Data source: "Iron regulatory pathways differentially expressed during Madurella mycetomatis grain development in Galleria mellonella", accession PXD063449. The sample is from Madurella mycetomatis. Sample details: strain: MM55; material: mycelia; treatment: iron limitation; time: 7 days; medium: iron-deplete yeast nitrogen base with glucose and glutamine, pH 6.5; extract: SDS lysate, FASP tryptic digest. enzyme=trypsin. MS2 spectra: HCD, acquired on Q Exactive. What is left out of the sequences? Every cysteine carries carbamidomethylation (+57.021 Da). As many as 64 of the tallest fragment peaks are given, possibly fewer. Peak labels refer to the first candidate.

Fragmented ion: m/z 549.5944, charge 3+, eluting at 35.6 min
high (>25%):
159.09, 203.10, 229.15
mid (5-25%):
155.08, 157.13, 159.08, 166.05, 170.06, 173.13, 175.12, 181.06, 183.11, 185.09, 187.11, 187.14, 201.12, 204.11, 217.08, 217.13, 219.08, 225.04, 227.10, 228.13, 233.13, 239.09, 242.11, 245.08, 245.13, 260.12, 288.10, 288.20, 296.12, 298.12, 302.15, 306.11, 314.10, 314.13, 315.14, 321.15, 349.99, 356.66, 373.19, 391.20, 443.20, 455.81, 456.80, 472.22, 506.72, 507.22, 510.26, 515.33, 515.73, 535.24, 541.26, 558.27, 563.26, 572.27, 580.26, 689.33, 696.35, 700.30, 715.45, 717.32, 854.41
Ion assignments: 159.09 = imm W, 185.09 = y2-H2O, 203.10 = y2, 242.11 = y3-H2O, 260.12 = y3, 296.12 = int. PES-H2O, 298.12 = b2-NH3, 302.15 = int. PFG, 314.13 = int. PES, 315.14 = b2, 443.20 = b3, 472.22 = b7^2, 506.72 = b8-H2O^2, 507.22 = b8-NH3^2, 515.73 = b8^2, 563.26 = b9-H2O^2, 572.27 = b9^2, 580.26 = b4, 700.30 = b5-NH3, 717.32 = b5
Candidate peptides:
  WQQHHPESLPFGPS (high, 99%)
Modifications: none | Monoisotopic mass: 1645.7637 Da | Precursor mass error: -1.4 ppm | Protein match: Asparagine-rich protein (MMYC01_201460, A0A175WCJ5) | Position in protein: 147-160 | Organism: Madurella mycetomatis | Observed mass: 1645.761 Da | Termini: one end was not made by the enzyme | Residues the ladder does not order: W1-Q2, P6-E7, P10-F11, P13-S14